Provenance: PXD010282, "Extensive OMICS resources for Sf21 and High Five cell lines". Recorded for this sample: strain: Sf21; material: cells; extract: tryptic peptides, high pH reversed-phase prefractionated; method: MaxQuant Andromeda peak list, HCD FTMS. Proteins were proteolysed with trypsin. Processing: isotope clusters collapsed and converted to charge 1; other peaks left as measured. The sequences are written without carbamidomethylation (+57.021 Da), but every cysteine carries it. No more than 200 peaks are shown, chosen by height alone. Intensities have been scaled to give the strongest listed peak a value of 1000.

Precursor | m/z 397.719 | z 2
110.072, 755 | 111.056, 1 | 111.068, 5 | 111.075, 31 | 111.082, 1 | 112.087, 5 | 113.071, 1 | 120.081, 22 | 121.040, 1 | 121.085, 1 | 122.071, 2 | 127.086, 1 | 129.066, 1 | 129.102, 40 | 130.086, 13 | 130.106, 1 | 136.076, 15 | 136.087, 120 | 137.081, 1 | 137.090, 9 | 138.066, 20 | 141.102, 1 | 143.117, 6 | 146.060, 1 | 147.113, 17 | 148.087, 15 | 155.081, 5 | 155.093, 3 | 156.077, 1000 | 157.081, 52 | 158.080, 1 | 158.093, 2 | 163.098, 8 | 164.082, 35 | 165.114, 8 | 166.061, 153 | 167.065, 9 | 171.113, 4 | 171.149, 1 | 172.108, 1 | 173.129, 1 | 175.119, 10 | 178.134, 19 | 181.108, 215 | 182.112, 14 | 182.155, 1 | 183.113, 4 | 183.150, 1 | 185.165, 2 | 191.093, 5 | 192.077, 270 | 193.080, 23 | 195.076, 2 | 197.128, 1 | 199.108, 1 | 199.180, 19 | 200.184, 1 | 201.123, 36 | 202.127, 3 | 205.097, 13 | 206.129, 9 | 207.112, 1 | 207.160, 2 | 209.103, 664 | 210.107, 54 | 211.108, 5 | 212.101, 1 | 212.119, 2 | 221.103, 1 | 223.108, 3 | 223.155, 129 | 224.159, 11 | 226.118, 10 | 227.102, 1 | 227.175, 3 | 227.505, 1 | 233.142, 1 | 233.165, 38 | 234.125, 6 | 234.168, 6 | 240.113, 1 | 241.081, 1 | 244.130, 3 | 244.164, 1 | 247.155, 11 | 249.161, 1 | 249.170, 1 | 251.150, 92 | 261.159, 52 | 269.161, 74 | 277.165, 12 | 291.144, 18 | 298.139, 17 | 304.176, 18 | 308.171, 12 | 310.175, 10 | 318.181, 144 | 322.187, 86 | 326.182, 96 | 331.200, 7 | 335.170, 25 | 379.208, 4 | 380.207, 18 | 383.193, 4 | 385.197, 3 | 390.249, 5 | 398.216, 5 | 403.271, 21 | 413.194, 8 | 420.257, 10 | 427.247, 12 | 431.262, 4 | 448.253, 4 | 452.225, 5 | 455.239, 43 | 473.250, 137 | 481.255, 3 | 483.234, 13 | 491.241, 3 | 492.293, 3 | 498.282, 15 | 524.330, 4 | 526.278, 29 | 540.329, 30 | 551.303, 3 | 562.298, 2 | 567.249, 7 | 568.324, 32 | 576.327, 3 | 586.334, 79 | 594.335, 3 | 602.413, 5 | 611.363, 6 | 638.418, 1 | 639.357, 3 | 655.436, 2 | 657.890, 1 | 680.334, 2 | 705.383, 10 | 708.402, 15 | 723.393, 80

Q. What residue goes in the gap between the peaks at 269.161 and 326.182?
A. For a gap of 57.021, the match is glycine (G), with residue mass 57.021.

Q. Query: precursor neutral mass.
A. 793.423 Da, which is the difference m/z − 1.00728 multiplied by 2.

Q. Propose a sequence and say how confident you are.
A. AHIFGLH
Confidence: 99%
Alternative assignments: nothing close

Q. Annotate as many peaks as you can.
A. 110.072 (imm. H) | 111.075 (imm. H isotope) | 120.081 (imm. F) | 121.085 (imm. F isotope) | 138.066 (y(1)-H2O+) | 143.117 (internal-GL-CO) | 156.077 (y(1)+) | 157.081 (y(1)+ isotope) | 171.113 (internal-GL) | 181.108 (a(2)+) | 182.112 (a(2)+ isotope) | 183.113 (a(2)+ 2nd isotope) | 191.093 (b(2)-H2O+) | 205.097 (internal-FG) | 209.103 (b(2)+) | 210.107 (b(2)+ isotope) | 211.108 (b(2)+ 2nd isotope) | 233.165 (internal-IF-CO) | 234.168 (internal-IF-CO isotope) | 251.150 (y(2)-H2O+) | 261.159 (internal-IF) | 269.161 (y(2)+) | 304.176 (b(3)-H2O+) | 308.171 (y(3)-H2O+) | 318.181 (internal-IFG) | 322.187 (b(3)+) | 326.182 (y(3)+) | 398.216 (internal-HIF) | 431.262 (internal-IFGL) | 455.239 (y(4)-H2O+) | 473.250 (y(4)+) | 498.282 (a(5)+) | 526.278 (b(5)+) | 586.334 (y(5)+) | 611.363 (a(6)+) | 639.357 (b(6)+) | 723.393 (y(6)+)

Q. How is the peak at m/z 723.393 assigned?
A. Ion: y(6)+. m/z: 723.393. Corresponds to the last 6 residues (HIFGLH), charge 1+.

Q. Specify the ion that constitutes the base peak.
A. m/z 156.077 is assigned as y(1)+, that is, the last residue (H), charge 1+.